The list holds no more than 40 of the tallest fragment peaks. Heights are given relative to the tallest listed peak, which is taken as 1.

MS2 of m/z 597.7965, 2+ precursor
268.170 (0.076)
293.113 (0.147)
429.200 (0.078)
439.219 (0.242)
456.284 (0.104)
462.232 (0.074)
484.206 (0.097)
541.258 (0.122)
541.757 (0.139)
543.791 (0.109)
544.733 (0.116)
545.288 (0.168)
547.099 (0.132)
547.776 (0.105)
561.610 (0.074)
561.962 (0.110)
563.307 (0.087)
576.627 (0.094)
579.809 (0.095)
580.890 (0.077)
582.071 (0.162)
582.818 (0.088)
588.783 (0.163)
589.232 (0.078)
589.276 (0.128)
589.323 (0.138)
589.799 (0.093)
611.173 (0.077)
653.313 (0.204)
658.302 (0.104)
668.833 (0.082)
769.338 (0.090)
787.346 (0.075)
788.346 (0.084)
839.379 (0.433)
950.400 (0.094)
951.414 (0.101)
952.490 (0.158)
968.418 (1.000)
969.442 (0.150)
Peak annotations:
  439.219 y3+ +KEY
  653.313 y5+ +DV
  839.379 y7+ +GE
  968.418 y8+ +E
  541.258 y9++ +L
  293.113 y2-H2O+
  950.400 y8-H2O+
  429.200 int. LEGE
  541.757 y9++ isotope
Leading candidate: LLEGEDVKEY - 99%
Calculated mass: 1193.5816 Da
Precursor mass error: -2.6 ppm
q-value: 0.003
Source protein: Keratin, type I cytoskeletal 20 (KRT20, A6QQQ9)
Location: 373-382
Protein's organism: Bos taurus
Cleavage: one end was not made by the enzyme
Order not shown by the fragments: G4-E5, D6-V7, K8-Y10

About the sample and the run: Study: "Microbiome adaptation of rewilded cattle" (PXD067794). Derived from Bos taurus. Conditions of this sample: material: feces; setting: rewilded free-ranging herd, forest and coastal foraging; extract: microbial cell protein, in-gel tryptic digest. The digesting enzyme was trypsin. Instrument | timsTOF Pro.